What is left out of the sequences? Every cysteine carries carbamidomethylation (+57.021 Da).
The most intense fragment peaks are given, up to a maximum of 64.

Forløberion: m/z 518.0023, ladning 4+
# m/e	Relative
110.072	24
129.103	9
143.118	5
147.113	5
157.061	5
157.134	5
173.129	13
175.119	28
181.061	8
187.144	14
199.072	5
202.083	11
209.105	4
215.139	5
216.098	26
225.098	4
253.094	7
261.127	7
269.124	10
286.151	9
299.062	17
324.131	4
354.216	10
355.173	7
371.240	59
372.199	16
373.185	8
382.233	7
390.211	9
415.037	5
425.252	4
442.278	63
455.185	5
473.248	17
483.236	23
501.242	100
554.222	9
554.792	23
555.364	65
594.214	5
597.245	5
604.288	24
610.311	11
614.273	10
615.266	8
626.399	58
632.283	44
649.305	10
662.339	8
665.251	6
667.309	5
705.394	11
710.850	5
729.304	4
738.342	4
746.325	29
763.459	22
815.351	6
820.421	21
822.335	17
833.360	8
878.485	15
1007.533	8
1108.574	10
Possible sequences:
#1 ERSQMNSQTEDHALAPVR: 99%
Precursor mass error: +2.2 ppm
Organism: Homo sapiens
Precursor neutral mass: 2067.980 Da
Stretches of unproven order: E1-R2, P16-V17
Ion assignments: 110.07 imm. H, 175.12 y1, 202.08 internal-NS, 209.11 internal-HA, 216.10 internal-SQ, 225.10 internal-DH-CO, 253.09 internal-DH, 269.12 b2-NH3, 286.15 b2, 324.13 internal-DHA, 354.22 y3-NH3, 355.17 b3-H2O, 371.24 y3, 372.20 internal-RSQ, 373.19 b3, 382.23 y7^2, 425.25 y4-NH3, 442.28 y4, 473.25 a4, 483.24 b4-H2O, 501.24 b4, 554.79 y10^2, 555.36 y5, 604.29 a5, 610.31 y11-NH3^2, 614.27 b5-H2O, 626.40 y6, 632.28 b5, 662.34 y12^2, 710.85 y13-NH3^2, 729.30 b6-NH3, 746.33 b6, 763.46 y7, 815.35 b7-H2O, 833.36 b7, 878.49 y8, 1007.53 y9, 1108.57 y10

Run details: The sample under study is from Homo sapiens. The protease here was trypsin. Ions fragmented via HCD.